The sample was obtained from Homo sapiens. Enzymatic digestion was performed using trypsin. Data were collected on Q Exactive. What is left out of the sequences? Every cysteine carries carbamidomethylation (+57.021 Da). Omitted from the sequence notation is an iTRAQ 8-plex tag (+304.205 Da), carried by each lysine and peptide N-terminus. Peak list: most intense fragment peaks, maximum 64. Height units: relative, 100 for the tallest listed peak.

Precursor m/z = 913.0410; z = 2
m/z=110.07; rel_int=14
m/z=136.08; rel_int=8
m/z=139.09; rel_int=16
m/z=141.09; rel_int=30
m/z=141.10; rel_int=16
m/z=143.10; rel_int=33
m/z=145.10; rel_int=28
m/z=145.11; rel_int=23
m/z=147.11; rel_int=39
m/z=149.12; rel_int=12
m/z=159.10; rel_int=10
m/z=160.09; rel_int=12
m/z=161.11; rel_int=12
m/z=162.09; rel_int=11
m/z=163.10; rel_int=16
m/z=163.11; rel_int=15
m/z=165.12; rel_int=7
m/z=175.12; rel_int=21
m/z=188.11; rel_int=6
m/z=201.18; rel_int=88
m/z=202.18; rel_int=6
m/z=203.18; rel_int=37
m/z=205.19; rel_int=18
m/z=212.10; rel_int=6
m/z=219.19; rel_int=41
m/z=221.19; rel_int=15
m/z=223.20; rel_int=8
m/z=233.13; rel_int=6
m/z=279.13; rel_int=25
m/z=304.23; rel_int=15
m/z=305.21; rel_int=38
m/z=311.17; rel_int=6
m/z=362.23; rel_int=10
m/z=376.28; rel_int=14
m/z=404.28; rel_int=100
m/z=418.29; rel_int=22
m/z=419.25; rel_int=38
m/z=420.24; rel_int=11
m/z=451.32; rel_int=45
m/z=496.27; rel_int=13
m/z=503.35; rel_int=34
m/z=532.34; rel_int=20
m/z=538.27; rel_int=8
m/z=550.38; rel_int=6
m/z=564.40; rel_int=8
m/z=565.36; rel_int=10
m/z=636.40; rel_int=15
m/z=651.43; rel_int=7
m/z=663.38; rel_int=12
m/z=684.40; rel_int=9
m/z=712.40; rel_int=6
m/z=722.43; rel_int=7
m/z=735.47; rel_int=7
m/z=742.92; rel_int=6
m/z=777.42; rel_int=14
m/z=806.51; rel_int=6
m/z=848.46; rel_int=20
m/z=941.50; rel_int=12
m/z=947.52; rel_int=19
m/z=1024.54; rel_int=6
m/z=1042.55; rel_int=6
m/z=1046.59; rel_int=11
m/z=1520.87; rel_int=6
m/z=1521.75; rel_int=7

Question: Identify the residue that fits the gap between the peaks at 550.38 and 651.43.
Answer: The gap comes to 101.05. The residue that fits is threonine (T), residue mass 101.05.

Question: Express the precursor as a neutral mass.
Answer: Taking the proton mass 1.00728 off the m/z and then multiplying by 2 gives 1824.067 Da.

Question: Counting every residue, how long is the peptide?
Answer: The peptide has 11 residues.

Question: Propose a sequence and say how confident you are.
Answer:
1. NLMNAVVQTVK (0.99)

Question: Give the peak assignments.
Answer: 305.21 intact tag; 419.25 b1; 451.32 y1; 532.34 b2; 550.38 y2; 651.43 y3; 663.38 b3; 777.42 b4; 848.46 b5; 947.52 b6; 1046.59 b7

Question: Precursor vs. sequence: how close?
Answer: Theory gives m/z 913.0449; the error is then -4.3 ppm.

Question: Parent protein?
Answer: Catenin alpha-1 (CTNNA1, P35221), residues 824 to 834 (not unique: other genes encoding it, 1).